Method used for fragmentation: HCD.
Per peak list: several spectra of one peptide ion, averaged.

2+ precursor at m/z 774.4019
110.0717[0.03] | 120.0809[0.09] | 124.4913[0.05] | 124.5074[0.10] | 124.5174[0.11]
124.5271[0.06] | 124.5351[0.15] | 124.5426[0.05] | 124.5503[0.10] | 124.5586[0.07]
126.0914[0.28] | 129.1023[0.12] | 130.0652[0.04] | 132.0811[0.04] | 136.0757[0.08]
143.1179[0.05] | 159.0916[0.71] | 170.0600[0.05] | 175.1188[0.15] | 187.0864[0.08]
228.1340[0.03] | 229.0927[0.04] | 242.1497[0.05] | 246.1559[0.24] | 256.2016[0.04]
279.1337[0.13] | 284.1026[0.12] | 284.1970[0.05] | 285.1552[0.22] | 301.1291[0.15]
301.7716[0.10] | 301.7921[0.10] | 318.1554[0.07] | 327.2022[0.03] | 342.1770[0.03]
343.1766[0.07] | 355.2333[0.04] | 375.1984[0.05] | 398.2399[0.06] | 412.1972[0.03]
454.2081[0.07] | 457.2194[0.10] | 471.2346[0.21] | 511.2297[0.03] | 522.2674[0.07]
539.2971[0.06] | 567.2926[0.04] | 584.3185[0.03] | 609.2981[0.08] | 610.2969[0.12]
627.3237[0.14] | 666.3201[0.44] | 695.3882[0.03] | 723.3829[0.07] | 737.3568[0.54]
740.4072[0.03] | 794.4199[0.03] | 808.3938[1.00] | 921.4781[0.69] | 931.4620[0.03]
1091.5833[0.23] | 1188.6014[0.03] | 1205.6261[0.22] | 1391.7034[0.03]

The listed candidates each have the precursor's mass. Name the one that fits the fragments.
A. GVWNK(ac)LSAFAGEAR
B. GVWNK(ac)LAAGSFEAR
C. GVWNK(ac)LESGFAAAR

Chosen: B (GVWNK(ac)LAAGSFEAR).

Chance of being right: 0.99
Assigned peaks: y1 at 175.1188 | y2 at 246.1559 | y3 at 375.1984 | y4 at 522.2674 | y5 at 609.2981 | y6 at 666.3201 | y7 at 737.3568 | y8 at 808.3938 | y9 at 921.4781 | y10 at 1091.5833 | y11 at 1205.6261 | y12 at 1391.7034 | b3 at 343.1766 | b4 at 457.2194 | b5 at 627.3237 | b6 at 740.4072 | y11-NH3 at 1188.6014 | b5-NH3 at 610.2969 | b6-NH3 at 723.3829 | b7-NH3 at 794.4199 | a2 at 129.1023 | K(ac)L-CO internal at 256.2016 | K(ac)L internal at 284.1970 | NK(ac) internal at 285.1552 | WN internal at 301.1291 | K(ac)LA internal at 355.2333 | NK(ac)L internal at 398.2399 | WNK(ac) internal at 471.2346 | WNK(ac)L internal at 584.3185 | imm F at 120.0809 | imm K(ac)-NH3 at 126.0914 | imm K(ac) at 143.1179 | imm W at 159.0916